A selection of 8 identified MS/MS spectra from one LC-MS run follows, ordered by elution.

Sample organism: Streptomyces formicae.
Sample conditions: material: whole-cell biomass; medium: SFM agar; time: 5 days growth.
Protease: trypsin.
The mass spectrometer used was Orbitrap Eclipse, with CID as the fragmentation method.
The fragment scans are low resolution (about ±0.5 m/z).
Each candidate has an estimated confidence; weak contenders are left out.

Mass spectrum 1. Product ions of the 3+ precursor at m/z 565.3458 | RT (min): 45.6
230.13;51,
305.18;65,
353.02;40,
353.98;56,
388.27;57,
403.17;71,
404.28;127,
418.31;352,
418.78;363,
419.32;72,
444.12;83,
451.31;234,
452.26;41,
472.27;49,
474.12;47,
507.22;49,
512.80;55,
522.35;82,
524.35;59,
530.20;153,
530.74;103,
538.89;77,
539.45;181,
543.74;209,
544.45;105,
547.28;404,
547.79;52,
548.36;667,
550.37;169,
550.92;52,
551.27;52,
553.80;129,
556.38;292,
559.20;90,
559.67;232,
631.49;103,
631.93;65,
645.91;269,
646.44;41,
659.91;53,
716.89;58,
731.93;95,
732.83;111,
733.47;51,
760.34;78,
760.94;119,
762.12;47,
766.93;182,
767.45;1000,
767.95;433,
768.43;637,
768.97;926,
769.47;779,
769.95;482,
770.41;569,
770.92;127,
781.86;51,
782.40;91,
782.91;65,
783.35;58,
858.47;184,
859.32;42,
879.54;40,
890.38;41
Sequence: [+304.2071]-VK[+304.2071]PNTLGNSR, 0.90
Calculated monoisotopic mass: 1693.0132 Da
Mass error: +1.4 ppm
Fragment annotation:
404.28	b1
418.78	b2++
524.35	b4++
559.67	p-H2O+++
631.49	b6++
645.91	y9++
659.91	b7++
716.89	b8++
760.94	b9++
858.47	y8
859.32	y8 M+1

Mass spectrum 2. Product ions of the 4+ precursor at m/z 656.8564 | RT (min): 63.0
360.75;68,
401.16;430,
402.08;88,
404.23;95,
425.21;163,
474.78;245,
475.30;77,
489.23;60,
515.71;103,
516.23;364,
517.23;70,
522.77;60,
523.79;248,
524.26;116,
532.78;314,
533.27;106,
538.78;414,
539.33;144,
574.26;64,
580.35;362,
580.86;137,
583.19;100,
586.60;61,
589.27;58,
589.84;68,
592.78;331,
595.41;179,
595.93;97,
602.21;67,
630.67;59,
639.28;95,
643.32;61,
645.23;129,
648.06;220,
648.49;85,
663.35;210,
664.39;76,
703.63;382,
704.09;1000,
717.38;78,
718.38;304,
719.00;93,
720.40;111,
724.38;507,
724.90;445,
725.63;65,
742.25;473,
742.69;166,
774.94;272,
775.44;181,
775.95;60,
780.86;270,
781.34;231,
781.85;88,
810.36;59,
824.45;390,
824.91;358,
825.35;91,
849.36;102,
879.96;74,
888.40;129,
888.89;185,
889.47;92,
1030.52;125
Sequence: [+304.2071]-VSTAGEQSLEELQK[+304.2071]DPER, 0.99
Calculated monoisotopic mass: 2623.3950 Da
Mass error: +0.6 ppm
Fragment annotation:
401.16	y3
402.08	y3 M+1
404.23	b1
474.78	y5++
516.23	y4
517.23	y4 M+1
538.78	y6++
574.26	b3-H2O
580.35	b9-H2O++
589.27	b9++
592.78	y12+++
595.41	y7++
663.35	b4
664.39	b4 M+1
718.38	b11++
720.40	b5
724.38	y9++
774.94	b12++
780.86	y10++
824.45	y11++
849.36	b6
888.89	y12++

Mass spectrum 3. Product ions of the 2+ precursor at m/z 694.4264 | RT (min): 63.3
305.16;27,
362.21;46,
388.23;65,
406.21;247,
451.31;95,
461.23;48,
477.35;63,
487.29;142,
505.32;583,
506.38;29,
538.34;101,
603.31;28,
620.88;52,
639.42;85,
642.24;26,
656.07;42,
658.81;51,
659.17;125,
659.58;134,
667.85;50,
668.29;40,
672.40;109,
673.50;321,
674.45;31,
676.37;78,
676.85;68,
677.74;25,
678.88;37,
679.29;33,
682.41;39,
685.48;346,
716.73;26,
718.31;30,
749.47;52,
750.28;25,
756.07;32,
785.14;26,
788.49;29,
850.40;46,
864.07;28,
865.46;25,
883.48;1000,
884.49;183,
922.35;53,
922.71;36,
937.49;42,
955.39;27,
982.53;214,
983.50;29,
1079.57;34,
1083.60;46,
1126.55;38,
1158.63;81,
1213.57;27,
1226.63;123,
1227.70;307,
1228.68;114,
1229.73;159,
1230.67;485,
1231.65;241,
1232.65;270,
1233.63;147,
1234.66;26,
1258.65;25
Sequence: [+304.2071]-TVPFTSK[+304.2071], 0.99
Calculated monoisotopic mass: 1386.8368 Da
Mass error: +1.0 ppm
Fragment annotation:
406.21	b1
451.31	y1
477.35	a2
487.29	b2-H2O
505.32	b2
506.38	b2 M+1
538.34	y2
639.42	y3
685.48	p-H2O++
749.47	b4
750.28	b4 M+1
850.40	b5
865.46	y5-H2O
883.48	y5
884.49	y5 M+1
937.49	b6
982.53	y6
983.50	y6 M+1

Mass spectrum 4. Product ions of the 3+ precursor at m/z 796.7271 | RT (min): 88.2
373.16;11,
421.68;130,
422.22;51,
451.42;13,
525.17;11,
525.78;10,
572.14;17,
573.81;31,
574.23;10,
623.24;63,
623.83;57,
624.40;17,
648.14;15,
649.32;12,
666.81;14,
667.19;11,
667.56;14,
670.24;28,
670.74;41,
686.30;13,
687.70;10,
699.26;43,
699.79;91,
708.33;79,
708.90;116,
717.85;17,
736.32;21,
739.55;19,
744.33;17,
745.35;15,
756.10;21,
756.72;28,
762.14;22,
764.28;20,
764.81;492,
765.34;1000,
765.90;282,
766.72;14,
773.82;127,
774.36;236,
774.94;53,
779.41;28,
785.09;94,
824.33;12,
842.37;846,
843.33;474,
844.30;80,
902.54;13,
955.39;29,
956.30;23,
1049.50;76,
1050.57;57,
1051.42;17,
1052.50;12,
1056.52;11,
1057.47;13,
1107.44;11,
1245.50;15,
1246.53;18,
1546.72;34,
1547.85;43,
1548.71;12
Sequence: [+304.2071]-AFSEYFPVSTLPPGDEDGR, 0.99
Calculated monoisotopic mass: 2387.1606 Da
Mass error: -0.5 ppm
Fragment annotation:
421.68	y8++
670.74	y13++
708.33	b10-H2O++
765.34	b11-H2O++
774.36	b11++
842.37	y8
843.33	y8 M+1
955.39	y9
1049.50	b6
1050.57	b6 M+1
1546.72	b11

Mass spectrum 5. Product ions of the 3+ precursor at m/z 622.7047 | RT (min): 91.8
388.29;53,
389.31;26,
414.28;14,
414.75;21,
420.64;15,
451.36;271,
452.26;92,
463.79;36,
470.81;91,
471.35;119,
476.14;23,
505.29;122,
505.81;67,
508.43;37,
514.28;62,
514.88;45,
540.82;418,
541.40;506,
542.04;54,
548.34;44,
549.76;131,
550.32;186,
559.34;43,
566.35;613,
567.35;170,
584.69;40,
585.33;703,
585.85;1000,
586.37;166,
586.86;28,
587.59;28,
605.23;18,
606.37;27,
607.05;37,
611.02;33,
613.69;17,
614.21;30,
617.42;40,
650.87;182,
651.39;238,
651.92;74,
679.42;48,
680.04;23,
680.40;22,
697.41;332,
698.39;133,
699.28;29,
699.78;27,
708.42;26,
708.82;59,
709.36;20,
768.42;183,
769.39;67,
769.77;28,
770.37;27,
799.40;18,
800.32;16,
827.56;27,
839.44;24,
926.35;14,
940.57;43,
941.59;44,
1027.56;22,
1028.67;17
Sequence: [+304.2071]-VNVPLLSAAMDK[+304.2071], 0.99
Calculated monoisotopic mass: 1865.0942 Da
Mass error: -1.0 ppm
Fragment annotation:
451.36	y1
452.26	y1 M+1
463.79	y6++
470.81	b6++
505.29	b7-H2O++
540.82	b8-H2O++
548.34	y2-H2O
550.32	b8++
566.35	y2
567.35	y2 M+1
585.85	b9++
617.42	b3
650.87	b10++
679.42	y3-H2O
697.41	y3
698.39	y3 M+1
768.42	y4
769.39	y4 M+1
827.56	b5
839.44	y5
940.57	b6
1027.56	b7
1028.67	b7 M+1

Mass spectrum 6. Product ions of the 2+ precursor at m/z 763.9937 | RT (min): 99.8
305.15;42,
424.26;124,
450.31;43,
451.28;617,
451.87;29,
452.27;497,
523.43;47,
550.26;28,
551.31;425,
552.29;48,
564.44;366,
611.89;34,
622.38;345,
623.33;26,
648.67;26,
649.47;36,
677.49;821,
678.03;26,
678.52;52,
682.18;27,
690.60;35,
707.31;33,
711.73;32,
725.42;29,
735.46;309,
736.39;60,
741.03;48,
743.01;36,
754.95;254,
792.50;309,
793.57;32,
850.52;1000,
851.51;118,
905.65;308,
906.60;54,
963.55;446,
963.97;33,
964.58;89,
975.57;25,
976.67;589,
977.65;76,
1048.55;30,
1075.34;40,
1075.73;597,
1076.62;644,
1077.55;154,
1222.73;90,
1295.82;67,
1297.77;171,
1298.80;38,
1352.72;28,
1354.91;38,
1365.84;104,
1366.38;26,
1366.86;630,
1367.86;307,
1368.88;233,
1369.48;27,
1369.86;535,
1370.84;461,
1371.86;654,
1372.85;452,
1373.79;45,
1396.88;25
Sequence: [+304.2071]-FVALDLLK[+304.2071], 0.99
Calculated monoisotopic mass: 1525.9729 Da
Mass error: -0.0 ppm
Fragment annotation:
424.26	a1
451.28	y1
523.43	a2
551.31	b2
552.29	b2 M+1
564.44	y2
622.38	b3
623.33	b3 M+1
677.49	y3
735.46	b4
736.39	b4 M+1
754.95	p-H2O++
792.50	y4
793.57	y4 M+1
850.52	b5
851.51	b5 M+1
905.65	y5
906.60	y5 M+1
963.55	b6
976.67	y6
977.65	y6 M+1
1075.73	y7
1076.62	b7
1077.55	b7 M+1

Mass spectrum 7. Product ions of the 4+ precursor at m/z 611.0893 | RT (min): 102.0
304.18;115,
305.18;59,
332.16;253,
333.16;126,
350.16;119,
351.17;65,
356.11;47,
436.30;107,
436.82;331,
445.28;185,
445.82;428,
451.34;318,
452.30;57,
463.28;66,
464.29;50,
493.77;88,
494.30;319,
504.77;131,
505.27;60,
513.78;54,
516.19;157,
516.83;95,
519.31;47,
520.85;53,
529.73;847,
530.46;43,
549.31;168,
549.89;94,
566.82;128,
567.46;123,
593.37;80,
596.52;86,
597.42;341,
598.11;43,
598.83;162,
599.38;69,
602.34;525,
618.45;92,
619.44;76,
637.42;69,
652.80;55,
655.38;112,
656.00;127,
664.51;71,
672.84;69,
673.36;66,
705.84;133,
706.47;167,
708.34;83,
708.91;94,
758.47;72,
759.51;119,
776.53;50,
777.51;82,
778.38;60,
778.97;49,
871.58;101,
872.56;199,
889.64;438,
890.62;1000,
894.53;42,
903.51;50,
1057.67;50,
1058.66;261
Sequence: [+304.2071]-GFPTATFAVLTYSGSWK[+304.2071], 0.90
Calculated monoisotopic mass: 2440.3288 Da
Mass error: -0.3 ppm
Fragment annotation:
451.34	y1
452.30	y1 M+1
549.31	b8++
566.82	y7++
598.83	b9++
637.42	y2
655.38	b10++
672.84	y9++
705.84	b11++
708.34	y10++

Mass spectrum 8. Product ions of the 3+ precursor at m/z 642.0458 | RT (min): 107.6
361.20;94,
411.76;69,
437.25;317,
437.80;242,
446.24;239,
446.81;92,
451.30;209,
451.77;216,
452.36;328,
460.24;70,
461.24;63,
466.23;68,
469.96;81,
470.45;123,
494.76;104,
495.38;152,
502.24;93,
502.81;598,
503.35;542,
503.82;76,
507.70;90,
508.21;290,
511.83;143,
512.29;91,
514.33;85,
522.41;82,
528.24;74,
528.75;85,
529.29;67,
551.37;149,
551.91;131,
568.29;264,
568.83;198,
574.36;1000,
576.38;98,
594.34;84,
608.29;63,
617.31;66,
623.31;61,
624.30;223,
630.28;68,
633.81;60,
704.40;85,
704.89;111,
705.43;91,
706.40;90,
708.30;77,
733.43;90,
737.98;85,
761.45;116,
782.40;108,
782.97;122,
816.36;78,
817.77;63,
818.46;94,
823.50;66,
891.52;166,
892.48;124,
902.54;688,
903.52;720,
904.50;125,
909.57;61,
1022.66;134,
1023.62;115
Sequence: [+304.2071]-VGFLTSLPVFVVADR, 0.90
Calculated monoisotopic mass: 1923.1154 Da
Mass error: +0.1 ppm
Fragment annotation:
361.20	y3
451.77	y8++
460.24	y4
502.81	b7-H2O++
508.21	y9++
511.83	b7++
608.29	b3
782.40	b12++
891.52	b6-H2O
902.54	y8
909.57	b6
1022.66	b7